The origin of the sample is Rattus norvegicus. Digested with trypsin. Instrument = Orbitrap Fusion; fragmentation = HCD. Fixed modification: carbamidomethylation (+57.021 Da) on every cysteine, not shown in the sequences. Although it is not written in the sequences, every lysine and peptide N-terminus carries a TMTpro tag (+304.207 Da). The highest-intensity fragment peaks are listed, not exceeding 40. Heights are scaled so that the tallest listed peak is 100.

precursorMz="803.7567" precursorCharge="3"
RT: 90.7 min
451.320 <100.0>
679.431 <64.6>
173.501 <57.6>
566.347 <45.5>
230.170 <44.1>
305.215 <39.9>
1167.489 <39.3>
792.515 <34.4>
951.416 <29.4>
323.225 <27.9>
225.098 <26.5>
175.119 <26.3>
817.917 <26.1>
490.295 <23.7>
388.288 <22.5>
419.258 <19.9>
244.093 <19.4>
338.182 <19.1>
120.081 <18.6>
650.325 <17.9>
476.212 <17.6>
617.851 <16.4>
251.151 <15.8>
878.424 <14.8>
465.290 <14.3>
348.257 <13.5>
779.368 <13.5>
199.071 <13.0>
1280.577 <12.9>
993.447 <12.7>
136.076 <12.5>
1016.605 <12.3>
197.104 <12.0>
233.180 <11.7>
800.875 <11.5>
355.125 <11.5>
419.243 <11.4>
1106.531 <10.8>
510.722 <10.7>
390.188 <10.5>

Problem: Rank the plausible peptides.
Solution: NACEGDSELLSHLLDK (prob. 99%)

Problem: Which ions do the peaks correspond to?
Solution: 451.320 (y1) | 679.431 (y3) | 566.347 (y2) | 305.215 (tag ion) | 1167.489 (b8) | 792.515 (y4) | 951.416 (b6) | 225.098 (SH internal) | 490.295 (b2) | 419.258 (b1) | 338.182 (LSH internal) | 650.325 (b3) | 251.151 (HL internal) | 465.290 (y5^2) | 779.368 (b4) | 1280.577 (b9) | 1016.605 (y6) | 197.104 (SH-CO internal)

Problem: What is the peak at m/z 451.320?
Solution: The signal at m/z 451.320 corresponds to y1, namely the last residue (K), charge 1+.